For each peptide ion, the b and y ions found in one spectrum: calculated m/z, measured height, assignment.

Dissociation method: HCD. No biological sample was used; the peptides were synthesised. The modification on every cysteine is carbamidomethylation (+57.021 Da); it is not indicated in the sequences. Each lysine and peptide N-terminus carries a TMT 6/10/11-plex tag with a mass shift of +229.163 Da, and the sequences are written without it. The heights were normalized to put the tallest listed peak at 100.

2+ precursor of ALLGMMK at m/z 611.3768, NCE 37
301.207 93 b1
376.276 48 y1
414.291 100 b2
507.316 34 y2
527.375 55 b3
584.397 36 b4
638.357 19 y3
695.378 89 y4
715.437 33 b5
808.462 56 y5
846.478 18 b6
921.546 43 y6

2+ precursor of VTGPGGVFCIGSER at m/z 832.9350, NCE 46
175.119 100 y1
304.162 18 y2
329.239 94 b1
391.194 8 y3
448.215 20 y4
487.308 37 b3
561.299 14 y5
584.361 2 b4
641.382 16 b5
698.403 67 b6
721.330 8 y6
797.472 30 b7
868.398 7 y7
944.540 7 b8
967.467 2 y8
1024.488 3 y9
1081.510 4 y10
1104.571 2 b9
1178.562 4 y11
1235.584 5 y12
1336.631 5 y13

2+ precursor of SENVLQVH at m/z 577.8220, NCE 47
156.077 100 y1
255.145 9 y2
317.202 10 b1
446.245 27 b2
560.288 96 b3
659.356 54 b4
772.440 16 b5
900.499 3 b6